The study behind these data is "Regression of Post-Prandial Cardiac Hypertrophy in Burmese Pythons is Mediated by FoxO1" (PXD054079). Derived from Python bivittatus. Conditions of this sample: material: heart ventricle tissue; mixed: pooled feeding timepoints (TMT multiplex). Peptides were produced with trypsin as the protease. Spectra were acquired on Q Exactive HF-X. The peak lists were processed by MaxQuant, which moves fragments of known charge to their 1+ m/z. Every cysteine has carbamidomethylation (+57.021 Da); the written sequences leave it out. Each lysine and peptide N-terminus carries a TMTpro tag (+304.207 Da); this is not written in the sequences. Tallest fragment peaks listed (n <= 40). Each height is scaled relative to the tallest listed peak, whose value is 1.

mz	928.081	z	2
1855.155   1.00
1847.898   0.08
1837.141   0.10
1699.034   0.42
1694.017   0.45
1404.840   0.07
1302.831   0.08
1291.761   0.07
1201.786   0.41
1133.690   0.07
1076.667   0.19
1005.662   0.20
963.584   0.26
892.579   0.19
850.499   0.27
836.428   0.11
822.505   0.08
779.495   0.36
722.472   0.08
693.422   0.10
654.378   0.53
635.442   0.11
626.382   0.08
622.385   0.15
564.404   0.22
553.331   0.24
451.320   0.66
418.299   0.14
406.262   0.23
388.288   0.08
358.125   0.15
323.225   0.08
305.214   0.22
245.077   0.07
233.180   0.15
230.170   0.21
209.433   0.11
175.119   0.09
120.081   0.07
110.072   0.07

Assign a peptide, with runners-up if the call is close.
TFTPVLLGSALK
Estimated confidence: near certain, 99%

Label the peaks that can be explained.
451.320 = y1 +K, 564.404 = y2 +L, 635.442 = y3 +A, 722.472 = y4 +S, 779.495 = y5 +G, 892.579 = y6 +L, 1005.662 = y7 +L, 1201.786 = y9 +PV, 1302.831 = y10 +T, 406.262 = b1 +T, 553.331 = b2 +F, 654.378 = b3 +T, 850.499 = b5 +PV, 963.584 = b6 +L, 1076.667 = b7 +L, 1133.690 = b8 +G, 1291.761 = b10 +SA, 1404.840 = b11 +L, 626.382 = a3, 822.505 = a5, 1855.155 = precursor, 120.081 = immonium F, 305.214 = whole tag